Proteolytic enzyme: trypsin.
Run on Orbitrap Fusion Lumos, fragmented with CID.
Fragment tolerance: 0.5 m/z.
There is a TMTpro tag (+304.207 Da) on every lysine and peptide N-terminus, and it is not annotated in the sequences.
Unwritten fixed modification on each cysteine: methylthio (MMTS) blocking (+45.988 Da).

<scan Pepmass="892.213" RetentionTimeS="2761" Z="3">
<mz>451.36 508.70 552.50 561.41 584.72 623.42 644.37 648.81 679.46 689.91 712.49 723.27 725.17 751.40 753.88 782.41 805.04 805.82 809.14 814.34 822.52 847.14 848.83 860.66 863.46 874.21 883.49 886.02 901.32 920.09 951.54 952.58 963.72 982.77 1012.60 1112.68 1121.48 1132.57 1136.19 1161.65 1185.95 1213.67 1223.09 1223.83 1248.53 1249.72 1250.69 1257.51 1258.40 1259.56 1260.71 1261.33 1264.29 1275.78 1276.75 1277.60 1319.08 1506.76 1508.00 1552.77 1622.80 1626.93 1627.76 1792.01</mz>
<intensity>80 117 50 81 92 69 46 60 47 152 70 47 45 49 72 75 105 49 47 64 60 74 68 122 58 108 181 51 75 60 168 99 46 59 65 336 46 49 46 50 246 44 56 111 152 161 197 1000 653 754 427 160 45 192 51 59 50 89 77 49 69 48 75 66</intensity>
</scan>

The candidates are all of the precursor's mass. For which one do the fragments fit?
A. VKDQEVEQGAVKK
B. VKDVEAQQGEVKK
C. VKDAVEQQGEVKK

C fits best. b and y ions matched in the spectrum: 9 for A, 17 for B and 19 for C.

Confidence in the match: 99%
Peaks accounted for: y1 451.36, b5^2+ 561.41, y5^2+ 584.72, y6^2+ 648.81, b7^2+ 689.91, b8^2+ 753.88, b9^2+ 782.41, b10^2+ 847.14, y2 883.49, y11^2+ 920.09, b3 951.54, b3 13C 952.58, y3 982.77, b12^2+ 1112.68, b5 1121.48, y12^2+ 1136.19, b6 1250.69, b8 1506.76, b11 1792.01